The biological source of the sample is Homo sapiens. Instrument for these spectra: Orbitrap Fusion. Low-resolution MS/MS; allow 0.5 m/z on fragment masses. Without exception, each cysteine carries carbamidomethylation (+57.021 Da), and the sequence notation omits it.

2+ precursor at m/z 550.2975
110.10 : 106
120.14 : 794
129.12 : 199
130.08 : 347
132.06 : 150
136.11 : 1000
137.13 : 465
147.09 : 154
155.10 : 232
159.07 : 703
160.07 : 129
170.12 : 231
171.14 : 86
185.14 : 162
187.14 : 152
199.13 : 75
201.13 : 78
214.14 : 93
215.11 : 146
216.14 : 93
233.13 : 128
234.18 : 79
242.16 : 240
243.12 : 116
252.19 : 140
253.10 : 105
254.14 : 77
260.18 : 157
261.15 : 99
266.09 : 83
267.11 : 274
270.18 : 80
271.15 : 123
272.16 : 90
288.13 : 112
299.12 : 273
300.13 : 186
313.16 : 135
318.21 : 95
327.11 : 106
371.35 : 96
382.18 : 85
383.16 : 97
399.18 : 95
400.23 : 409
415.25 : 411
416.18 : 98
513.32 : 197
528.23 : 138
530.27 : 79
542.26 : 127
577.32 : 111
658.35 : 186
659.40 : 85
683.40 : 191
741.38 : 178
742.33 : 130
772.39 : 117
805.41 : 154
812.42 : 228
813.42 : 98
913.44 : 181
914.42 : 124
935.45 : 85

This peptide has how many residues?
The peptide has 10 residues.

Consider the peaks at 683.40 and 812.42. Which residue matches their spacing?
Taking the difference yields 129.02, in agreement with glutamate (E), residue mass 129.04.

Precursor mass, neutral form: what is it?
1098.580 Da, the result of (m/z minus 1.00728) times 2.

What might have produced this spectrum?
WTEGLISASK[Label:13C(6)15N(2)], probability 0.99

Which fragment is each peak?
y1 (155.10); y2 (242.16); a2 (260.18); b2-H2O (270.18); b2 (288.13); y3 (313.16); y4-H2O (382.18); y4-NH3 (383.16); b3-H2O (399.18); y4 (400.23); y5 (513.32); y7 (683.40); y8 (812.42); y8 isotope (813.42); y9 (913.44); y9 isotope (914.42)

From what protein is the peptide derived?
Huntingtin-interacting protein 1-related protein (HIP1R, O75146), residues 868 to 877 (not unique: other genes encoding it, 1).